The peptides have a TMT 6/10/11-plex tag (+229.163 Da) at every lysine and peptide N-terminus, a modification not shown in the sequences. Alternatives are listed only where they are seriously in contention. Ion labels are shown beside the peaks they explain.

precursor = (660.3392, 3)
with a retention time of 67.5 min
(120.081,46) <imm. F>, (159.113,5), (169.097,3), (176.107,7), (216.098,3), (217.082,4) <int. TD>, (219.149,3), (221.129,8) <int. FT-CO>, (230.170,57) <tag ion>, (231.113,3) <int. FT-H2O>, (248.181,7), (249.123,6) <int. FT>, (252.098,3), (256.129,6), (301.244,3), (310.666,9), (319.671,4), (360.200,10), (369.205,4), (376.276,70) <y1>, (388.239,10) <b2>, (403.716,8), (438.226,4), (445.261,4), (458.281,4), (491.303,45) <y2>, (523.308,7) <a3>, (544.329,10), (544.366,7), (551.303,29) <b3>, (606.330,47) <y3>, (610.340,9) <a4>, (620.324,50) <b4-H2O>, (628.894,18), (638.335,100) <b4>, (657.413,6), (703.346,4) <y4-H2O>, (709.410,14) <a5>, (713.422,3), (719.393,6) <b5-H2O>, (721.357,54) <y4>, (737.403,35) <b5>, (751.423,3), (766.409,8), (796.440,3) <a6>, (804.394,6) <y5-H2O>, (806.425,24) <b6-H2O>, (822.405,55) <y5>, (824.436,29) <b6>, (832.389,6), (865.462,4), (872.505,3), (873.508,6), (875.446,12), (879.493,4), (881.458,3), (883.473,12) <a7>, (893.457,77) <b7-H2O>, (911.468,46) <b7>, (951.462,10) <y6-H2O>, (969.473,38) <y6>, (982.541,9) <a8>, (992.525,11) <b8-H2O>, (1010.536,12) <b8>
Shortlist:
1. GTYSVSSVFTDDDK: firm
Mods: only the fixed ones
Monoisotopic mass: 1977.9937 Da
Error: +1.0 ppm
Bonds covered: 12 of 13
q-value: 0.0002
Protein: Rho GDP-dissociation inhibitor 3 (RhoGDI, Q9VW59)
Protein positions: 171-184
Precursor neutral mass: 1977.996 Da

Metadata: The sample analysed here came from Drosophila melanogaster. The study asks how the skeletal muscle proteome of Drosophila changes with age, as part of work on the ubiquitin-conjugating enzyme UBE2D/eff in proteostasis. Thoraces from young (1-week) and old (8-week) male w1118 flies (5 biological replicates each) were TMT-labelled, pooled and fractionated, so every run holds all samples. Conditions of this sample: run type: fraction series; strain: w1118; material: thorax (skeletal muscle), male; mixed conditions: age 1 week and 8 weeks; fraction: 15. Cleaved with trypsin. Instrument and fragmentation method: Orbitrap Fusion, HCD.